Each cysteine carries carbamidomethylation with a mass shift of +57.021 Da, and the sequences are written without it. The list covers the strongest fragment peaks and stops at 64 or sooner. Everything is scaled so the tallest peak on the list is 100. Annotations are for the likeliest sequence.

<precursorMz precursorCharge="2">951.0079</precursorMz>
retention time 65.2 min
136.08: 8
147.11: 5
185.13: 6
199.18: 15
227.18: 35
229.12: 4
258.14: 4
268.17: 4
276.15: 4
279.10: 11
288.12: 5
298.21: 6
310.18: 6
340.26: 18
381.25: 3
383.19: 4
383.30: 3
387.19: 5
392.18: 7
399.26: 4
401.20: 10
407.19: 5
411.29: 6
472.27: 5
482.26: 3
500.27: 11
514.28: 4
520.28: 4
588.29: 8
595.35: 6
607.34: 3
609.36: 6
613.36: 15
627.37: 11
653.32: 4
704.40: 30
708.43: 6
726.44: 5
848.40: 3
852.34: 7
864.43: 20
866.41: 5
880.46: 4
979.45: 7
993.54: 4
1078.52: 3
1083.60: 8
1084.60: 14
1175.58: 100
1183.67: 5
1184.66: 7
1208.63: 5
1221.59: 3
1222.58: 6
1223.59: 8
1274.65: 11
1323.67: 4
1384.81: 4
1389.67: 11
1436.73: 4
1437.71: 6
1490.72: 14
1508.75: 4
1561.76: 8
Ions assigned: 147.11 -> y1 +K | 310.18 -> y2 +Y | 607.34 -> y5 +PSI | 704.40 -> y6 +P | 864.43 -> y7 +C | 979.45 -> y8 +D | 1078.52 -> y9 +V | 1175.58 -> y10 +P | 588.29 -> y10^2 | 1274.65 -> y11 +V | 1389.67 -> y12 +D | 1490.72 -> y13 +T | 1561.76 -> y14 +A | 227.18 -> b2 +LL | 340.26 -> b3 +L | 411.29 -> b4 +A | 627.37 -> b6 +TD | 726.44 -> b7 +V | 609.36 -> b6-H2O | 708.43 -> b7-H2O | 199.18 -> a2 | 383.30 -> a4 | 185.13 -> int(LA) | 288.12 -> int(ATD) | 298.21 -> int(LLA) | 387.19 -> int(ATDV) | 399.26 -> int(LLAT) | 401.20 -> int(LATD) | 136.08 -> Y immonium
Possible sequences:
* LLLATDVPVDCPPSIYK - 0.99
Chemical formula: C87H141N19O26S; Calculated mass: 1900.0016 Da; Precursor error: -0.2 ppm; Share of listed intensity explained: 65%; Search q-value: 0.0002; Protein: Neurochondrin-like protein (PSYICH_LOCUS10951, A0A9P0GHT7); Position in protein: 60-76

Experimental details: The sample is from Psylliodes chrysocephalus. Sample conditions: material: whole body, adult females (pool of 4). The proteins had been digested by trypsin. Spectra were recorded on Q Exactive using HCD fragmentation.